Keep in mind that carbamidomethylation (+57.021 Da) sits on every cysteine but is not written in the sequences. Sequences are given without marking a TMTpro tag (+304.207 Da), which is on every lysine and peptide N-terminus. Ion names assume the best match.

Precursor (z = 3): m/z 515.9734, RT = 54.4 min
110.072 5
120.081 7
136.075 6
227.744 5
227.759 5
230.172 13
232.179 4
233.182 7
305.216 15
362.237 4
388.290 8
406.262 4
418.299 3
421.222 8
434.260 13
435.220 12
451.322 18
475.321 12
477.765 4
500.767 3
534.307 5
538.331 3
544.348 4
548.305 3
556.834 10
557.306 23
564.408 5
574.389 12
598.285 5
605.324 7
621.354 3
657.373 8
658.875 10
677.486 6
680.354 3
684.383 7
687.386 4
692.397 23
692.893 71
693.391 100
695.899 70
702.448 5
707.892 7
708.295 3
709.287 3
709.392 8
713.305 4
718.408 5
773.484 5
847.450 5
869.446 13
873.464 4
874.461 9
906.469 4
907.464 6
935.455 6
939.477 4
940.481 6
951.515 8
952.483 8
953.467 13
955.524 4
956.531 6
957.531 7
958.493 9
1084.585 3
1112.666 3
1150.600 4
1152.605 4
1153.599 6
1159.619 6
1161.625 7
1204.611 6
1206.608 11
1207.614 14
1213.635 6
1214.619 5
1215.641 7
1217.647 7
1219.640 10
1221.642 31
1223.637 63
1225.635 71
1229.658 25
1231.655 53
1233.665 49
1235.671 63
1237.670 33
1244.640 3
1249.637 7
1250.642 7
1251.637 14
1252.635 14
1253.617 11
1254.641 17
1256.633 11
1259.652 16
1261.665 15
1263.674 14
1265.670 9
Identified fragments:
mz,ion
451.322,y1
305.216,intact tag
434.260,b1
869.446,b5
556.834,y7++
605.324,b3
677.486,y3
718.408,b4
564.408,y2
406.262,a1
1112.666,y7
Likeliest peptide: EGNLELLK and a sodium ion in place of a proton (+21.982 Da), position not fixed by the fragments [toss-up, 40%]
Observed mass: 1544.898 Da

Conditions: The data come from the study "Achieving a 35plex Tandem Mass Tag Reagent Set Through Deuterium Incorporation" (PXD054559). The sample under study is from Homo sapiens. Sample details: material: cells. Proteolysis: trypsin. Ion dissociation was performed by HCD.